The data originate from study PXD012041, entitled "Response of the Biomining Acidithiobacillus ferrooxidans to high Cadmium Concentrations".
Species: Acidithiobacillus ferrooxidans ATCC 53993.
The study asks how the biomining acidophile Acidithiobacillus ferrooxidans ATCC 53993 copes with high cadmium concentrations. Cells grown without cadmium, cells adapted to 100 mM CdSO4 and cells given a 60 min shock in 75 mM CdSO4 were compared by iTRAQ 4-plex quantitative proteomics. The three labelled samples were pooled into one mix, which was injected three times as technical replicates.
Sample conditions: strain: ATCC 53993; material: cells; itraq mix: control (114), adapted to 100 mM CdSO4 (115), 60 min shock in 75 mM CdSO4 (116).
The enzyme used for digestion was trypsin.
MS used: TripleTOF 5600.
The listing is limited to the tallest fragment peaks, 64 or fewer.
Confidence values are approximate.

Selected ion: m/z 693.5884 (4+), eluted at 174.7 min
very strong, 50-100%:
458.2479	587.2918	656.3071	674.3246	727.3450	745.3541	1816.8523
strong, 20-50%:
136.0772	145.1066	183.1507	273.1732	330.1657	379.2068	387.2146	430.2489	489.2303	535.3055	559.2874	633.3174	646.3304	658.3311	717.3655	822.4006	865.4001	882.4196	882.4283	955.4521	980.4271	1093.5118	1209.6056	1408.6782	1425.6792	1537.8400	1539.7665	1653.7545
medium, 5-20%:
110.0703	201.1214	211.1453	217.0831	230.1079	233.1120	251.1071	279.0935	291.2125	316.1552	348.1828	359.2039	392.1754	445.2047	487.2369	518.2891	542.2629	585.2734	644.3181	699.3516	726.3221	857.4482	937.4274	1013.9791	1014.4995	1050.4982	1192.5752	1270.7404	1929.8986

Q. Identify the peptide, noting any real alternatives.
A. [iTRAQ4plex]-QGGAESAPIYDITDVLDTMDRFGR
Certainty: secure, 99%

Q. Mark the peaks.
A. 656.3071 = b6-18, 745.3541 = b7, 587.2918 = b5, 674.3246 = b6, 458.2479 = b4, 727.3450 = b7-18, 1816.8523 = y15, 1209.6056 = y10, 183.1507 = internal-PI-28, 535.3055 = y4, 1093.5118 = y9-17, 980.4271 = y8-17, 387.2146 = b3, 379.2068 = y3, 882.4283 = y7, 136.0772 = immonium Y, 865.4001 = y7-17, 273.1732 = b1, 646.3304 = a6, 1425.6792 = y12, 1408.6782 = y12-17, 717.3655 = a7, 633.3174 = y5-17, 330.1657 = internal-DIT, 518.2891 = y4-17, 217.0831 = internal-ES, 211.1453 = internal-PI, 1192.5752 = y10-17, 1013.9791 = y17^2+

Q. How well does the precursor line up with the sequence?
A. The expected m/z is 693.5911, making the error -3.9 ppm.

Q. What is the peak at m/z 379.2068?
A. Peak at m/z 379.2068, assigned y3: the last 3 residues (FGR), charge 1+.